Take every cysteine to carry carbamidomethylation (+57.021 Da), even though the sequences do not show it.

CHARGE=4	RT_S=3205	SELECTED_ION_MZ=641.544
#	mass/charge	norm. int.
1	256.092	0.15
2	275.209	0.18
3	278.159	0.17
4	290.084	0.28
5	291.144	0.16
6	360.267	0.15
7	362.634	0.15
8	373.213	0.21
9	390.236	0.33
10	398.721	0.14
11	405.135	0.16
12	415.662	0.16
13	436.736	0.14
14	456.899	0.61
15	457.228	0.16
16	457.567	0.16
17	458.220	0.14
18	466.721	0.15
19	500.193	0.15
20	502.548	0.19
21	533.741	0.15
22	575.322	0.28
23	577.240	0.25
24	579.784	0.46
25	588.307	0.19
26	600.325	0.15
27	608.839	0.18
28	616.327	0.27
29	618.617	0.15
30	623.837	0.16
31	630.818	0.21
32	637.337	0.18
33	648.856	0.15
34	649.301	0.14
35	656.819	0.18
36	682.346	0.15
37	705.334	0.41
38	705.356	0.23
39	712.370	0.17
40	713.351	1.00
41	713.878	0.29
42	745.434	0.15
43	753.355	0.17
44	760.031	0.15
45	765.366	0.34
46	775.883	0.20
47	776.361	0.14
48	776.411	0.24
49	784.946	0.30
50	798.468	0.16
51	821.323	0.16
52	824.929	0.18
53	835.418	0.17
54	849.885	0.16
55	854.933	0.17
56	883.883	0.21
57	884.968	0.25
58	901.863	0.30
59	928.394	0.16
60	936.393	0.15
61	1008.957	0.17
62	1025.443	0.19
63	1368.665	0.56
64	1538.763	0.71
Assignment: YLICADCEIGPIGWHCLDDKK
Confidence in the match: 90%
Other candidates: none close
Cleavages seen: 6 of 20
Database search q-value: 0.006
Marked peaks:
m/z 275.209: y2
m/z 373.213: y3-NH3
m/z 390.236: b3
m/z 456.899: y11+++
m/z 458.220: y7++
m/z 600.325: y5-H2O
m/z 713.351: y12++
m/z 1368.665: y11
m/z 1538.763: y13

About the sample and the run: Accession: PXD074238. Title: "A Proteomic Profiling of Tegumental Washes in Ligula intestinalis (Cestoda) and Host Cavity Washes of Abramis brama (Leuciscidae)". Conditions of this sample: extract: PBS wash with protease inhibitors. The digest was prepared with trypsin. The experiment used timsTOF Pro as its mass spectrometer.